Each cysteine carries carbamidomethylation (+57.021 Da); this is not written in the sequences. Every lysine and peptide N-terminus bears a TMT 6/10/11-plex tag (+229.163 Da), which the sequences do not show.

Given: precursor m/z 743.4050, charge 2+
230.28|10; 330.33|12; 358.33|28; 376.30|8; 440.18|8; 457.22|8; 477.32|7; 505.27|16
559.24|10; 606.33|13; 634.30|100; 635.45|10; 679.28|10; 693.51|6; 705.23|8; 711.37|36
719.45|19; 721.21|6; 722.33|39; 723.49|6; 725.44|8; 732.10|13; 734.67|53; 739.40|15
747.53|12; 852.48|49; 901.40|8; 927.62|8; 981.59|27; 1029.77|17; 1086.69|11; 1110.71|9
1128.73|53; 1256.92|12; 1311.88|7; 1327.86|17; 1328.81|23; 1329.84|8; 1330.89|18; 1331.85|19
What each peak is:
  330.33 a1
  358.33 b1
  440.18 y4-NH3
  457.22 y4
  477.32 a2
  505.27 b2
  606.33 a3
  634.30 b3
  635.45 b3 iso1
  719.45 a4
  734.67 precursor-H2O^2
  739.40 y7
  747.53 b4
  852.48 y8
  901.40 b6
  981.59 y9
  1029.77 b7
  1086.69 b8
  1110.71 y10-H2O
  1128.73 y10
  1311.88 b10
Assignment: QFELPGQGPQR (prob. 0.99)
Molecular formula: C63[13C]4H105N18[15N]O19
Calculated monoisotopic mass: 1484.7939 Da
Measured neutral mass: 1484.795 Da
Stretches of unproven order: P5-G6, P9-Q10

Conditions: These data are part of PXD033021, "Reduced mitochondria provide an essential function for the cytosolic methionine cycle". The sample is from Paratrimastix pyriformis. The sample: material: cells; tmt channels: differential centrifugation subcellular fractions (LOPIT). The sample was digested using trypsin. Instrument and fragmentation method: Orbitrap Fusion, CID. Fragment m/z values are accurate only to about 0.5.